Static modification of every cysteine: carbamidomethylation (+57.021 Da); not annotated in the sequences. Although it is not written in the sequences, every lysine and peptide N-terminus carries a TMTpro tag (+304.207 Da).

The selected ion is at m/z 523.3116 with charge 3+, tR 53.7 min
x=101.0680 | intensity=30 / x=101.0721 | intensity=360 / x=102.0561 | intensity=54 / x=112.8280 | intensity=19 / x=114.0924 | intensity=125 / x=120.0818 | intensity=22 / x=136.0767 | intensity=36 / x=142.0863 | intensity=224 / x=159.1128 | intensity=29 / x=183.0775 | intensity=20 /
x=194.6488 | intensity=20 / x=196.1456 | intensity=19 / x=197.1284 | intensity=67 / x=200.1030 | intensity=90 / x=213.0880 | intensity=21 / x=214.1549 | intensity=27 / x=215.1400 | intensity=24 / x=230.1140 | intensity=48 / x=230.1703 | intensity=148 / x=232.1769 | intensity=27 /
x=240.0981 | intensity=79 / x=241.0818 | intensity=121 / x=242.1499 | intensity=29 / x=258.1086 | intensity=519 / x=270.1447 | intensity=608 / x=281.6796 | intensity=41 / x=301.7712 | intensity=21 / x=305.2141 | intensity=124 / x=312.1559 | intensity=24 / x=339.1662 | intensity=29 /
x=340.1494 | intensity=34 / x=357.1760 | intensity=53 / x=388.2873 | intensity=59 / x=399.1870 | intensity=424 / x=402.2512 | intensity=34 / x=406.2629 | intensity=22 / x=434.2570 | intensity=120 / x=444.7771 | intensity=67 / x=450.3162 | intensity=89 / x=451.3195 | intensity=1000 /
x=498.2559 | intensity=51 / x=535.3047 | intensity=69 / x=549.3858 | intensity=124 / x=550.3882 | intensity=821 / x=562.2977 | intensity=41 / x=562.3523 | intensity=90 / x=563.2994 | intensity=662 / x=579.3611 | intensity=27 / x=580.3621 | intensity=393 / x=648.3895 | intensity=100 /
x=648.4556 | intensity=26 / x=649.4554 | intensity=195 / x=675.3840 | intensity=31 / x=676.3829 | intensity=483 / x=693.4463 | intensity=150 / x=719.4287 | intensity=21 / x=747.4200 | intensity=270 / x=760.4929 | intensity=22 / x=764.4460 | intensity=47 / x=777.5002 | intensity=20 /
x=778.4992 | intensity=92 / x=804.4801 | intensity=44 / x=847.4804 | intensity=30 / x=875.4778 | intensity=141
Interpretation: EEIAQIEK [near certain, 99%]
Modified residues: only the fixed ones | Formula: C57[13C]14H120N12[15N]4O22 | Order not shown by the fragments: none
Peak annotations: Q immonium (101.0721); E immonium (102.0561); internal AQ (200.1030); internal QI-CO (214.1549); internal QI (242.1499); y(2)-H2O²⁺ (281.6796); intact tag (305.2141); y(4)-H2O²⁺ (402.2512); a(1) (406.2629); b(1) (434.2570); y(1) (451.3195); a(2) (535.3047); y(2)-H2O (562.3523); b(2) (563.2994); y(2) (580.3621); a(3) (648.3895); b(3) (676.3829); y(3) (693.4463); a(4) (719.4287); b(4) (747.4200); y(4)-NH3 (804.4801); a(5) (847.4804); b(5) (875.4778)

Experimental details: The material is from Arabidopsis thaliana. Experimental condition: material: seedlings; medium: MS solid medium. Enzymatic digestion was performed using trypsin. Instrument: Q Exactive HF (fragmentation by HCD).